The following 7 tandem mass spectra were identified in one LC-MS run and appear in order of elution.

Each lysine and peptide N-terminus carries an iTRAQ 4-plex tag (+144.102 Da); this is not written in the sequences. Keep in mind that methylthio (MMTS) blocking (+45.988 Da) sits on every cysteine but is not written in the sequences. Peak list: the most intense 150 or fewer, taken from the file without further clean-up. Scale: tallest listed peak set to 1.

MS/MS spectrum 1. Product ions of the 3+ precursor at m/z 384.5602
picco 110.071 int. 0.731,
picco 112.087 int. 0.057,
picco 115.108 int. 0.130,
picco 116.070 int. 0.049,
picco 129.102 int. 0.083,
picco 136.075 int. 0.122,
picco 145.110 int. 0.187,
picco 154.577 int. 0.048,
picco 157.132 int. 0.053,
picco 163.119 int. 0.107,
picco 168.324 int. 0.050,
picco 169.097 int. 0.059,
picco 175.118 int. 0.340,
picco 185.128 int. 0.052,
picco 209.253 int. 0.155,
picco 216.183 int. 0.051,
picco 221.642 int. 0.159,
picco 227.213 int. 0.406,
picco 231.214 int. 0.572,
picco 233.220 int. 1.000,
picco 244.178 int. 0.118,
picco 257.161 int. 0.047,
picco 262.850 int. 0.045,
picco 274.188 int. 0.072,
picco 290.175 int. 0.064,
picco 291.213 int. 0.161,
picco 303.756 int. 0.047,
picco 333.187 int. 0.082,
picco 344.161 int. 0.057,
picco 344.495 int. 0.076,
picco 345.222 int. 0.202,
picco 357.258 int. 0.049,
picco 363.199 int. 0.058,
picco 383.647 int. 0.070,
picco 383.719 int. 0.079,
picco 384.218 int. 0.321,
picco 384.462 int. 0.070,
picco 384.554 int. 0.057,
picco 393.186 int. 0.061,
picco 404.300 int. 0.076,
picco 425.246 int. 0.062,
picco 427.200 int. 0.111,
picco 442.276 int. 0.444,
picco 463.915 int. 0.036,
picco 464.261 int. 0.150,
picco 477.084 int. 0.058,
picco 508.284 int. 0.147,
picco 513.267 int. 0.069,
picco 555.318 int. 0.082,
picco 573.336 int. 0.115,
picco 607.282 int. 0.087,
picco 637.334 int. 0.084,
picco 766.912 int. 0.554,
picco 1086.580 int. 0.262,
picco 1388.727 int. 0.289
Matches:
#1 VISEHPAVR	firm
Mods: only the fixed ones
Peak identities: 110.071 immonium H | 112.087 immonium R-NH3 | 115.108 reporter ion | 145.110 whole tag | 175.118 y1 | 216.183 a1 | 221.642 y4++ | 244.178 b1 | 257.161 y2-NH3 | 274.188 y2 | 290.175 y5++ | 345.222 y3 | 357.258 b2 | 425.246 y4-NH3 | 442.276 y4 | 555.318 b4-H2O | 573.336 b4

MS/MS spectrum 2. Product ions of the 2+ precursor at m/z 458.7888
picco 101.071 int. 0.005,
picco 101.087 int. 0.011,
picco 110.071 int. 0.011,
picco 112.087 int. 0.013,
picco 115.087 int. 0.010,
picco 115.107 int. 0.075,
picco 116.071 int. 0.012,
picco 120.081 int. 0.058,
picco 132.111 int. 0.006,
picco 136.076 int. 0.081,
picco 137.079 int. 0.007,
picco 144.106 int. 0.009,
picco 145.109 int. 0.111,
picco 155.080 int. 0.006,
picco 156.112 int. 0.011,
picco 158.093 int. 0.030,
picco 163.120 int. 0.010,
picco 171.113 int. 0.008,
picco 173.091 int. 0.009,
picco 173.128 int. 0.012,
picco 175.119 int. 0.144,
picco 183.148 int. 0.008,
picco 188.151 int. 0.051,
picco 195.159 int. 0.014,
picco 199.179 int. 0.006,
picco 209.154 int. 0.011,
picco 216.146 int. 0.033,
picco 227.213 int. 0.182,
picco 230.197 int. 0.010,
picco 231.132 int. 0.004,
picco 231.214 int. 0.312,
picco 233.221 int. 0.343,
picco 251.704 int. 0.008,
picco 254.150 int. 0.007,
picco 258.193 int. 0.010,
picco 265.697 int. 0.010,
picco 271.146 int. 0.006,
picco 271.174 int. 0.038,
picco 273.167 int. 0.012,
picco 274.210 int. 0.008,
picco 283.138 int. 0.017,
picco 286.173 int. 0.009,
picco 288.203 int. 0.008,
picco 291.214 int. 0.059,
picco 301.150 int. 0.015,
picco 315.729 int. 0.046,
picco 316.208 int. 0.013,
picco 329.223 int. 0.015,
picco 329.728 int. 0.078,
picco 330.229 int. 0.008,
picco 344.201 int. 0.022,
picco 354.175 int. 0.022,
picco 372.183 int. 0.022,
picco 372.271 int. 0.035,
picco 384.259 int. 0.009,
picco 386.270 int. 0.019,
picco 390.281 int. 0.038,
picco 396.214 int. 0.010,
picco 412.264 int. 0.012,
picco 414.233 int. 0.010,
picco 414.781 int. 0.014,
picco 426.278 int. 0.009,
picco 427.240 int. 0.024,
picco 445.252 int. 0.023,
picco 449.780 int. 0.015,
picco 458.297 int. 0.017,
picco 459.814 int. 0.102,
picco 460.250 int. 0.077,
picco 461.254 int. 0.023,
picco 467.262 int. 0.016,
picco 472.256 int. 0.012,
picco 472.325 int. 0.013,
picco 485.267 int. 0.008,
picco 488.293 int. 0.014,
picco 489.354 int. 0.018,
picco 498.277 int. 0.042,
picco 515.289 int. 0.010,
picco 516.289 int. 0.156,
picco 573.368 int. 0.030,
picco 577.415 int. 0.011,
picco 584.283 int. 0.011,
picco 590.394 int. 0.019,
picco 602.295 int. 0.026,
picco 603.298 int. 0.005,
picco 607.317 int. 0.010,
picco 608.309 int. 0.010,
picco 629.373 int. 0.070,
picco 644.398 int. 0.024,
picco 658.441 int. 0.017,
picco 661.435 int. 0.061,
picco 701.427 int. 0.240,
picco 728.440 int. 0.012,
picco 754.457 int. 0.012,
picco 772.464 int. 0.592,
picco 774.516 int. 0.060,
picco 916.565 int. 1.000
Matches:
#1 AGATAILR	firm
Mods: only the fixed ones
Peak identities: 112.087 immonium R-NH3 | 115.107 reporter ion | 145.109 whole tag | 158.093 y1-NH3 | 175.119 y1 | 188.151 a1 | 216.146 b1 | 271.174 y2-NH3 | 273.167 b2 | 286.173 internal TAI | 288.203 y2 | 301.150 internal GATA | 316.208 a3 | 344.201 b3 | 384.259 y3-NH3 | 427.240 b4-H2O | 445.252 b4 | 449.780 precursor-H2O++ | 472.325 y4 | 488.293 a5 | 498.277 b5-H2O | 516.289 b5 | 573.368 y5 | 629.373 b6 | 701.427 y7 | 916.565 precursor

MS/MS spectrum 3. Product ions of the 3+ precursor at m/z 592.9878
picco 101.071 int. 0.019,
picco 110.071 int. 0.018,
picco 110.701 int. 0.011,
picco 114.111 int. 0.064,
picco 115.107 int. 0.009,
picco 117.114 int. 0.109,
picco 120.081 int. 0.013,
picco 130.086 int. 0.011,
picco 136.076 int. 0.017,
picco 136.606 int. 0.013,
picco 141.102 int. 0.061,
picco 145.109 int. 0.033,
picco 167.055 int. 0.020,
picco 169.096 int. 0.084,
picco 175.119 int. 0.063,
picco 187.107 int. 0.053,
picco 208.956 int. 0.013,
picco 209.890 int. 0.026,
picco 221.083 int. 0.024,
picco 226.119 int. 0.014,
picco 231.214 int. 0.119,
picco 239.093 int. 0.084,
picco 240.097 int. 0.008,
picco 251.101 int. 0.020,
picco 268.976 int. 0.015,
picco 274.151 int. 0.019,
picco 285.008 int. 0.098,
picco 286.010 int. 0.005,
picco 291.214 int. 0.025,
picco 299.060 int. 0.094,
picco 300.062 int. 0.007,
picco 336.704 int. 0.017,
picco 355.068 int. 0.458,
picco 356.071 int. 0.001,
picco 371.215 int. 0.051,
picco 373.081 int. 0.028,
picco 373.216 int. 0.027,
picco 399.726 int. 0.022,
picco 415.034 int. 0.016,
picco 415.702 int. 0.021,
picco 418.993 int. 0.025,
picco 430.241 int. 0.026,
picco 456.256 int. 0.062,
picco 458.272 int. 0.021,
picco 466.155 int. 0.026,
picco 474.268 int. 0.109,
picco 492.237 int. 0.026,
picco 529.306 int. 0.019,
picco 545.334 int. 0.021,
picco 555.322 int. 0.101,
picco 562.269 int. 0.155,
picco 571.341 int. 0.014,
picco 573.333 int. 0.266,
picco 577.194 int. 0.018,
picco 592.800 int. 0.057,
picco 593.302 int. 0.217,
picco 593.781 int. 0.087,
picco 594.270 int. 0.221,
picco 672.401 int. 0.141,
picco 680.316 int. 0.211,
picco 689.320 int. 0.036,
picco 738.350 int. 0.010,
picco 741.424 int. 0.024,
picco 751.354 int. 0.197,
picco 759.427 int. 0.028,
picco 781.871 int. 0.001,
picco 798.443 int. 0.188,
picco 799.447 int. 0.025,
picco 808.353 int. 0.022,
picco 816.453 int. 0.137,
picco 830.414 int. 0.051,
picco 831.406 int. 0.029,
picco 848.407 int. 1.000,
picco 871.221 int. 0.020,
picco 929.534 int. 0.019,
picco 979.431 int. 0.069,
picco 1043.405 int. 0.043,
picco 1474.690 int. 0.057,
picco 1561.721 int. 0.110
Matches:
#1 EVTVVSGLPASTSTER	firm
Mods: only the fixed ones
Peak identities: 114.111 reporter ion | 115.107 reporter ion | 117.114 reporter ion | 141.102 internal PA-CO | 145.109 whole tag | 169.096 internal PA | 175.119 y1 | 187.107 internal VS | 274.151 b1 | 373.216 b2 | 415.702 y8-H2O++ | 456.256 b3-H2O | 474.268 b3 | 492.237 y4 | 545.334 a4 | 555.322 b4-H2O | 573.333 b4 | 672.401 b5 | 680.316 y6 | 741.424 b6-H2O | 751.354 y7 | 759.427 b6 | 798.443 b7-H2O | 799.447 b7-H2O M+1 | 816.453 b7 | 848.407 y8 | 929.534 b8

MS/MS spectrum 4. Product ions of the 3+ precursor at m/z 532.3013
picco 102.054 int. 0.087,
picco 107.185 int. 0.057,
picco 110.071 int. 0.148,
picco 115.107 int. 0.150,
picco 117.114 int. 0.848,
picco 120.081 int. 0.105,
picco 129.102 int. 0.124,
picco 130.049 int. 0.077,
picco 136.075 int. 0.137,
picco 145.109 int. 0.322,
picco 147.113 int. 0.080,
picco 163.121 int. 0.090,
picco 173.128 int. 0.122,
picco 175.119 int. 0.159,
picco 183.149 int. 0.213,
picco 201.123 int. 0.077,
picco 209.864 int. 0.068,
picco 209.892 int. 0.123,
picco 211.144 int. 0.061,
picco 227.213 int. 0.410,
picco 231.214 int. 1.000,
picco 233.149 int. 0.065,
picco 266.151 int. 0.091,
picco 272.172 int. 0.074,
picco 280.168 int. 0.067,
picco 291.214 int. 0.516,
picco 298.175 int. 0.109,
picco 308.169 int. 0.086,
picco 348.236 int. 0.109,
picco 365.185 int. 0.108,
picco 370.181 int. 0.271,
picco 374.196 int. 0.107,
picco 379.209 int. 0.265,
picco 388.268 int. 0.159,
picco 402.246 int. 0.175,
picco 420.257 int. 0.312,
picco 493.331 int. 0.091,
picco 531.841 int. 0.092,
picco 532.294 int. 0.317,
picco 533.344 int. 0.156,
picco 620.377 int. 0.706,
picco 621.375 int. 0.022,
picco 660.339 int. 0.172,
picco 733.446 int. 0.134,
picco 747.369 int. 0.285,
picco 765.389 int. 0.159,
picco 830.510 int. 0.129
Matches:
#1 YAPTTSPLSIEK	firm
Mods: only the fixed ones
Peak identities: 102.054 immonium E | 115.107 reporter ion | 117.114 reporter ion | 136.075 immonium Y | 145.109 whole tag | 173.128 internal LS-CO | 183.149 internal PL-CO | 201.123 internal LS | 211.144 internal PL | 291.214 y1 | 298.175 internal SPL | 308.169 b1 | 379.209 b2 | 402.246 y2-H2O | 420.257 y2 | 620.377 y4 | 621.375 y4 M+1 | 660.339 b5-H2O | 747.369 b6-H2O | 765.389 b6 | 830.510 y6

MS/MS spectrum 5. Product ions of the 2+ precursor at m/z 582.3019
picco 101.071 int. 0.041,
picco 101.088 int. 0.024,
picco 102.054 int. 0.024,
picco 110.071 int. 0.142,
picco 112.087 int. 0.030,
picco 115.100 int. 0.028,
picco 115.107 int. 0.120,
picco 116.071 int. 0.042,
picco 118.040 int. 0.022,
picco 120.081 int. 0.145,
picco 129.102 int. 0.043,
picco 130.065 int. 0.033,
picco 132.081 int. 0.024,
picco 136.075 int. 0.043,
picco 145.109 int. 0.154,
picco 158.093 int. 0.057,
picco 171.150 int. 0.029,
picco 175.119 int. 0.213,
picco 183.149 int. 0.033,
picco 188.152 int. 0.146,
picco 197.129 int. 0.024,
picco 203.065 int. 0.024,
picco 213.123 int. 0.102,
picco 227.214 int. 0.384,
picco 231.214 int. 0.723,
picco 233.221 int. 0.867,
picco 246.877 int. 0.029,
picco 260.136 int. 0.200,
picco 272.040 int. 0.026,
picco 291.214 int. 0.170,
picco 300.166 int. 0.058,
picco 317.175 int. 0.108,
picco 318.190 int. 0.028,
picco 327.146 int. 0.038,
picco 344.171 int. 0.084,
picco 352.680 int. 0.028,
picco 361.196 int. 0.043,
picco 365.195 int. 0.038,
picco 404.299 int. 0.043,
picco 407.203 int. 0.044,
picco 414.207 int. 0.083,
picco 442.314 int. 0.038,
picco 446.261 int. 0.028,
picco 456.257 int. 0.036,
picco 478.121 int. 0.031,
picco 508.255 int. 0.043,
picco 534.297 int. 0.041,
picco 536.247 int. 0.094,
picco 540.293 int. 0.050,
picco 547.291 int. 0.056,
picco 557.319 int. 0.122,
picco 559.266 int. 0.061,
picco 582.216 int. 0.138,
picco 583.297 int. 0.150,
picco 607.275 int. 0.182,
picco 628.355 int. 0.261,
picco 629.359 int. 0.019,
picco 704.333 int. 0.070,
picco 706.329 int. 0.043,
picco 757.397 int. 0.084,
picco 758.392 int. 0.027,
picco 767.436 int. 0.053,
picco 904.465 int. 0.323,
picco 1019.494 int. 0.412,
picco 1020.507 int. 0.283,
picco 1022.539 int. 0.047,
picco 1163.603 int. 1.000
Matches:
#1 DFEAPVWR	firm
Mods: only the fixed ones
Peak identities: 102.054 immonium E | 112.087 immonium R-NH3 | 115.107 reporter ion | 120.081 immonium F | 145.109 whole tag | 158.093 y1-NH3 | 175.119 y1 | 260.136 b1 | 344.171 y2-NH3 | 361.196 y2 | 407.203 b2 | 508.255 a3 | 536.247 b3 | 540.293 y4-NH3 | 557.319 y4 | 607.275 b4 | 628.355 y5 | 629.359 y5 M+1 | 704.333 b5 | 757.397 y6 | 904.465 y7

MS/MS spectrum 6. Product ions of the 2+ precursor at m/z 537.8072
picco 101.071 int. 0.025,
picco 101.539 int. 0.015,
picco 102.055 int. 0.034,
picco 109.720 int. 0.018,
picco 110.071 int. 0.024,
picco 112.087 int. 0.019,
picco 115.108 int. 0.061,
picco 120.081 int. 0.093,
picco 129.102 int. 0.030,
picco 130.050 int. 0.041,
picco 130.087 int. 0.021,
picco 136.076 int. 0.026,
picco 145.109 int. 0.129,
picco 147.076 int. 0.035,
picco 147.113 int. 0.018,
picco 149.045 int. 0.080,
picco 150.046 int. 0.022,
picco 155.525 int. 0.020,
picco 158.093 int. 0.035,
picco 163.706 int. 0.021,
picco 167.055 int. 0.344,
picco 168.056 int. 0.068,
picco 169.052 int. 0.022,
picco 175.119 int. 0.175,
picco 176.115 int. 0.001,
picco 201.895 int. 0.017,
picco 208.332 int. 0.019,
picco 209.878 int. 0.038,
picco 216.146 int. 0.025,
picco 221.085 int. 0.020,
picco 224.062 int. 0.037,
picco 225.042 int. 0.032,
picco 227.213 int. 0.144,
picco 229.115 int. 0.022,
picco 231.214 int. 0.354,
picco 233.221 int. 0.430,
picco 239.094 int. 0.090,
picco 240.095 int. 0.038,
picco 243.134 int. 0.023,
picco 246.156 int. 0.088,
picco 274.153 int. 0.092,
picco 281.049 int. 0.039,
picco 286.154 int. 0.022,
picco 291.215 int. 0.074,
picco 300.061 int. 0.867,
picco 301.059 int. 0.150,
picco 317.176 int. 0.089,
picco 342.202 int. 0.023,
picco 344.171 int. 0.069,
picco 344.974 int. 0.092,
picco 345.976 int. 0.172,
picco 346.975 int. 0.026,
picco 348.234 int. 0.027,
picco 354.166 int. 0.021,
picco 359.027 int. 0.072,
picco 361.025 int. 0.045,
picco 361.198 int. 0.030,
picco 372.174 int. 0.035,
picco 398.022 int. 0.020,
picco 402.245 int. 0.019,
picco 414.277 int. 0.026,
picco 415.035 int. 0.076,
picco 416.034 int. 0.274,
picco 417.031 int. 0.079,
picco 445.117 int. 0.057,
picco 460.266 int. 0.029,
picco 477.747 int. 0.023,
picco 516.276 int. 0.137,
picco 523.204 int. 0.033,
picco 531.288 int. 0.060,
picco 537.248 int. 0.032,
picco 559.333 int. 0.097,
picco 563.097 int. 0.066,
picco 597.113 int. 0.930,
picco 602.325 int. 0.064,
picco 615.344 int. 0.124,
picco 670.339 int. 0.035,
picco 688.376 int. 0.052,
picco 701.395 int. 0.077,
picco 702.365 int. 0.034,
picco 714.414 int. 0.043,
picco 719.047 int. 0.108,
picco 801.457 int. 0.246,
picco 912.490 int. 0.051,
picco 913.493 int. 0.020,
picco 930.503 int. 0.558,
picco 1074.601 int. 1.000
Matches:
#1 ELEVVWR	good
Mods: only the fixed ones
Peak identities: 102.055 immonium E | 112.087 immonium R-NH3 | 115.108 reporter ion | 145.109 whole tag | 158.093 y1-NH3 | 175.119 y1 | 246.156 a1 | 274.153 b1 | 344.171 y2-NH3 | 361.198 y2 | 460.266 y3 | 516.276 b3 | 559.333 y4 | 615.344 b4 | 688.376 y5 | 714.414 b5 | 801.457 y6 | 1074.601 precursor

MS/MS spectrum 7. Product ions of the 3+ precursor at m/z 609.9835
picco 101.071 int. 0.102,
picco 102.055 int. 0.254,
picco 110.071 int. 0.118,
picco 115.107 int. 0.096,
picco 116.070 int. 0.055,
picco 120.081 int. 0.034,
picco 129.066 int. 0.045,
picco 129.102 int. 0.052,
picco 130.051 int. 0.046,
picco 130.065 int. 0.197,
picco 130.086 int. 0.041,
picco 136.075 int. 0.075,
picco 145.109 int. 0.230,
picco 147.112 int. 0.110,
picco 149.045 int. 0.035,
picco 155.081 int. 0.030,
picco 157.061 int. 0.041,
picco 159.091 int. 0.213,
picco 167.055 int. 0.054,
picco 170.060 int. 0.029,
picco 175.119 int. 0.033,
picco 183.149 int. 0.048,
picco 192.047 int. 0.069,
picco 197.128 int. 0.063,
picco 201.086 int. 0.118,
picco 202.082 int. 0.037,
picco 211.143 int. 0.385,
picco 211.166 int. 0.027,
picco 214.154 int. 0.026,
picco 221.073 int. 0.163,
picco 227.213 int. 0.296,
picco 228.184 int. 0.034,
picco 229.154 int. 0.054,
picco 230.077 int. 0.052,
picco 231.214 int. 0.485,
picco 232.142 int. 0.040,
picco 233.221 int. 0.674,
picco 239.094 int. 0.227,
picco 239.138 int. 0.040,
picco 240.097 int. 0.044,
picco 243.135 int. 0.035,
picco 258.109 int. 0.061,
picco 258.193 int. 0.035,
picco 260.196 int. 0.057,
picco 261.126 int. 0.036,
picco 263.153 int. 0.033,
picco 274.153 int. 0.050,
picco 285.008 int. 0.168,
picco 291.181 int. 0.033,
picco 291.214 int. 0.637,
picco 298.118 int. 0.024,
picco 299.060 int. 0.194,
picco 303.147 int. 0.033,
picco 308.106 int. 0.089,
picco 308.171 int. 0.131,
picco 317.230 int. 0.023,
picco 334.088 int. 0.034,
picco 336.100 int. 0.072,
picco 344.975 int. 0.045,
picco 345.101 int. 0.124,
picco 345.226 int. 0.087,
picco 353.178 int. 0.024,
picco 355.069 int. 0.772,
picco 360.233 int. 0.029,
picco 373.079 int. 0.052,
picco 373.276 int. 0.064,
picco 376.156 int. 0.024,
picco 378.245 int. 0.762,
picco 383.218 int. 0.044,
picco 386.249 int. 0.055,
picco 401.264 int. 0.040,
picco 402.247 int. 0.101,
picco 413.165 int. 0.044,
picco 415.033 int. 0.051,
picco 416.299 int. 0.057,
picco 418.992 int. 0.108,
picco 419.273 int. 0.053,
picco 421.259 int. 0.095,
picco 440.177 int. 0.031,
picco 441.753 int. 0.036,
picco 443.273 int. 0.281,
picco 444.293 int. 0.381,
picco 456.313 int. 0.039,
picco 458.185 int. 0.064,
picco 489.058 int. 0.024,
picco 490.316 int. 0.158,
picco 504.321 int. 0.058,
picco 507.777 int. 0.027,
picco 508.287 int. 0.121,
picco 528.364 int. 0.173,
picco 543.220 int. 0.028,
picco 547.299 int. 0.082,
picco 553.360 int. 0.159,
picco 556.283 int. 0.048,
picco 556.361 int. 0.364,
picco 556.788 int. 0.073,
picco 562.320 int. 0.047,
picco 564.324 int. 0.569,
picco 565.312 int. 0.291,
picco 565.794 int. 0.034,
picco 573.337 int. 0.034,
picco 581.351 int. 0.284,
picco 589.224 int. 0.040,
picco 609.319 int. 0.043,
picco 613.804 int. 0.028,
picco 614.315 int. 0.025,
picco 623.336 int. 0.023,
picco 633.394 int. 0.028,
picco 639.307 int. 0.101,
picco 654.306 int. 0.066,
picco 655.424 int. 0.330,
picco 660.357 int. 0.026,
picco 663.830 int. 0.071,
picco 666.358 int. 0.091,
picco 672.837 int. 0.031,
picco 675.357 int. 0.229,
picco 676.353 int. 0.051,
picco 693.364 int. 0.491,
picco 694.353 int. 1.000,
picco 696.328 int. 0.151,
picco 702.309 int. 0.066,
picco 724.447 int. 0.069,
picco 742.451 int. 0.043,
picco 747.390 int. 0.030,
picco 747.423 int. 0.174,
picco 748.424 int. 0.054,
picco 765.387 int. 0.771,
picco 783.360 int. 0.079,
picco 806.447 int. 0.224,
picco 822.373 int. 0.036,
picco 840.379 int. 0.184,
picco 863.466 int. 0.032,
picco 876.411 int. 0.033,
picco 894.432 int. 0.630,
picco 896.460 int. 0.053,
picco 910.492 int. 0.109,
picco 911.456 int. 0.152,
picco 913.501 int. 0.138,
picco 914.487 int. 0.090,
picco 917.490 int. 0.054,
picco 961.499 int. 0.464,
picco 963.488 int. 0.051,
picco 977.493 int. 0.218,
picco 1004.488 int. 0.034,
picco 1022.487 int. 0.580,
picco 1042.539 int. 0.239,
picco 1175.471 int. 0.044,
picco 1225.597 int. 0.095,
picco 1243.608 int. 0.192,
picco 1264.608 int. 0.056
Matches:
#1 YLSGEAEQIEWSK	firm
Mods: only the fixed ones
Peak identities: 101.071 immonium Q | 102.055 immonium E | 115.107 reporter ion | 136.075 immonium Y | 145.109 whole tag | 159.091 immonium W | 240.097 internal GEA-H2O | 258.109 internal GEA | 274.153 y3-NH3++ | 291.214 y1 | 308.171 b1 | 360.233 y2-H2O | 378.245 y2 | 421.259 b2 | 458.185 internal EAEQ | 508.287 b3 | 547.299 b4-H2O | 564.324 y3 | 565.312 b4 | 666.358 a5 | 675.357 y4-H2O | 693.364 y4 | 694.353 b5 | 765.387 b6 | 806.447 y5 | 876.411 b7-H2O | 894.432 b7 | 917.490 y6-NH3 | 1004.488 b8-H2O | 1022.487 b8 | 1264.608 b10

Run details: Organisms in this study: Triticum aestivum and Triticum turgidum subsp. durum. Amylase/trypsin inhibitors (ATIs) were silenced in common wheat (Bobwhite, by RNAi) and durum wheat (Svevo, by CRISPR-Cas9 editing), and controls and silenced lines were compared by several LC-MS/MS quantitation approaches. In this iTRAQ dataset each durum or common wheat repetition combined the control cultivar (two channels) and one silenced line (two channels) in a 4-plex, fractionated into 12 high-pH fractions. Conditions of this sample: material: wholemeal flour (grain); extract: total extractable protein (50% 1-propanol, Tris-HCl, DTT), tryptic peptides; itraq mix: control cultivar (114, 116) and ATI-silenced line (115, 117). Peptides were produced with trypsin as the protease. The spectra were recorded on Q Exactive HF.